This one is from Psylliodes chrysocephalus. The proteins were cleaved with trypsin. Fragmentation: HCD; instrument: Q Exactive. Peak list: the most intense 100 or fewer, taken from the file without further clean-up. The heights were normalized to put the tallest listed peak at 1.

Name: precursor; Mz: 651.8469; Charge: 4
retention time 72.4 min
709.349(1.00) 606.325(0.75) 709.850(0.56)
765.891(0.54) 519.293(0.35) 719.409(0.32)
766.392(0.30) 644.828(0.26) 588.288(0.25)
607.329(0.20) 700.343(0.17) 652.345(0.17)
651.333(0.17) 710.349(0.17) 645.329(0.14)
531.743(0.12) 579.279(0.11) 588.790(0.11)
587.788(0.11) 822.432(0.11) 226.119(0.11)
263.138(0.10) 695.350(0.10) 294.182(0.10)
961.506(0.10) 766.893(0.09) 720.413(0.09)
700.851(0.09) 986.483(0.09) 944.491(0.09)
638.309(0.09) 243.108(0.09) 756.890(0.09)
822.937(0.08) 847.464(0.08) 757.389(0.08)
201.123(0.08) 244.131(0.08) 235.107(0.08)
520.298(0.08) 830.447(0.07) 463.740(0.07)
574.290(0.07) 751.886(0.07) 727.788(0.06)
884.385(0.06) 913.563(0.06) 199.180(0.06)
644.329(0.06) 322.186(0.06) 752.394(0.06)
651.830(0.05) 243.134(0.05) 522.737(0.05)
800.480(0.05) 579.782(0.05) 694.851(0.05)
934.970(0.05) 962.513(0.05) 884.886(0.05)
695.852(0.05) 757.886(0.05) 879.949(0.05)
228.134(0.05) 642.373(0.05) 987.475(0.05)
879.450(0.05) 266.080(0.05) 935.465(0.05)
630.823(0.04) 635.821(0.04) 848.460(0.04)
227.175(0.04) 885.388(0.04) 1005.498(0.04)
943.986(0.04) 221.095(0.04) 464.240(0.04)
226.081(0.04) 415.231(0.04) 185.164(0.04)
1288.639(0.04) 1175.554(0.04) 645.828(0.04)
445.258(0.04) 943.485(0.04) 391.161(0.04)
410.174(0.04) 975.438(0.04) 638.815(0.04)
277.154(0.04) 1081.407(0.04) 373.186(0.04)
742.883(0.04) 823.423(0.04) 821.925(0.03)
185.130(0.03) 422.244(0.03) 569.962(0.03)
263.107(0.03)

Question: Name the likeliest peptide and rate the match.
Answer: AATPSHLC[Carbamidomethyl]HSLIELLNQISPQFK
Confidence: confident, 99%

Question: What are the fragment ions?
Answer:
294.182	y2
422.244	y3
519.293	y4
606.325	y5
719.409	y6
847.464	y7
961.506	y8
244.131	b3
975.438	b9
531.743	b10(2+)
1175.554	b11
588.288	b11(2+)
1288.639	b12
644.828	b12(2+)
709.349	b13(2+)
765.891	b14(2+)
822.432	b15(2+)
879.450	b16(2+)
943.485	b17(2+)
277.154	y2-NH3
830.447	y7-NH3
415.231	y7-H2O(2+)
944.491	y8-NH3
226.119	b3-H2O
522.737	b10-H2O(2+)
579.279	b11-H2O(2+)
635.821	b12-H2O(2+)
700.343	b13-H2O(2+)
756.890	b14-H2O(2+)
934.970	b17-NH3(2+)
199.180	internal LI-CO
201.123	internal SL
227.175	internal LI
228.134	internal LN
243.108	internal NQ
243.134	internal IE
373.186	internal PQF
520.298	y4+i
579.782	b11-H2O(2+)+i
588.790	b11(2+)+i
607.329	y5+i
645.329	b12(2+)+i
645.828	b12(2+)+2i
700.851	b13-H2O(2+)+i
709.850	b13(2+)+i
710.349	b13(2+)+2i
720.413	y6+i
757.389	b14-H2O(2+)+i
757.886	b14-H2O(2+)+2i
766.392	b14(2+)+i
766.893	b14(2+)+2i
822.937	b15(2+)+i
848.460	y7+i
879.949	b16(2+)+i
935.465	b17-NH3(2+)+i
943.986	b17(2+)+i
962.513	y8+i

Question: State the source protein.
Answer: Clu domain-containing protein (PSYICH_LOCUS353, A0A9P0CC40), residues 295 to 317.

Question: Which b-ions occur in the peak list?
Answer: b3, b9, b10, b11, b12, b13, b14, b15, b16 and b17.

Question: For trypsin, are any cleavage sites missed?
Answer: No.